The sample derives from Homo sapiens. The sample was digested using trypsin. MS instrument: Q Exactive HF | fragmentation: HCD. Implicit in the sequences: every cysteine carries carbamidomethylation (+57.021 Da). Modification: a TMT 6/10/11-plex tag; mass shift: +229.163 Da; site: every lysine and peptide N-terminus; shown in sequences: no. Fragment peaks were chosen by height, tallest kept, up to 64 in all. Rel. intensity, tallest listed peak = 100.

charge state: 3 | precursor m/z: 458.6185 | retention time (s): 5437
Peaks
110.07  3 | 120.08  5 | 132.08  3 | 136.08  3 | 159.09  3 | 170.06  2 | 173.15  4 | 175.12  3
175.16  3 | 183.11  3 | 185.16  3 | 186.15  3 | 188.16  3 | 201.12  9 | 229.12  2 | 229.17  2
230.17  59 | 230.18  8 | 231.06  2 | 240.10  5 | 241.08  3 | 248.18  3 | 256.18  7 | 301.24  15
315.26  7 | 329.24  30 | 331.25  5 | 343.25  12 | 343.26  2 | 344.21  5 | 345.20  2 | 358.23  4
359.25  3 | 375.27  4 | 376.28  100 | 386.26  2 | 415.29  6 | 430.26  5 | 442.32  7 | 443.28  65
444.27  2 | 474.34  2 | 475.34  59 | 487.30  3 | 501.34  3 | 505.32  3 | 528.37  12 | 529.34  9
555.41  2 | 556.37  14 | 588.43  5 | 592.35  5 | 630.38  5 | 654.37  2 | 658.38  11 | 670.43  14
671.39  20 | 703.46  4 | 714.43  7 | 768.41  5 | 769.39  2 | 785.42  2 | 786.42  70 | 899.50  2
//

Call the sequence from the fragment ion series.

With m/z 458.6185 and charge 3+, the precursor has a neutral mass of 1372.834 Da.

y series (read from the C-terminus; start 19.018, water plus a proton):
y1 376.28: +357.26 = K(+229.16)
y2 475.34: +99.06 = V
y3 588.43: +113.09 = L/I
y4 703.46: +115.03 = D
Difference between MH+ and the last y ion: 670.38 = a gap of unknown composition

From a start of one proton (1.007), the b ions read from the N-terminal end:
b1 329.24: +328.23 = V with the terminal +229.16
b2 443.28: +114.04 = N
b3 556.37: +113.09 = L/I
b4 671.39: +115.02 = D
b5 786.42: +115.03 = D
b6 899.50: +113.08 = L/I
From the end of the b ladder to the whole peptide (MH+, less water): 456.33 = perhaps K(+229.16) + V (order unknown)

Result: VNIDDLVK, 1372.833 Da (calculated). The ladders do not distinguish L from I.

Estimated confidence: very high
Peak identities:
internal-ID-CO	201.12
internal-ID	229.12
tag ion	230.17
internal-DD	231.06
a1+	301.24
b1+	329.24
y1-NH3+	359.25
y1+	376.28
a2+	415.29
b2+	443.28
y2+	475.34
a3+	528.37
b3+	556.37
y3+	588.43
b4-NH3+	654.37
b4+	671.39
y4+	703.46
b5-H2O+	768.41
b5-NH3+	769.39
b5+	786.42
b6+	899.50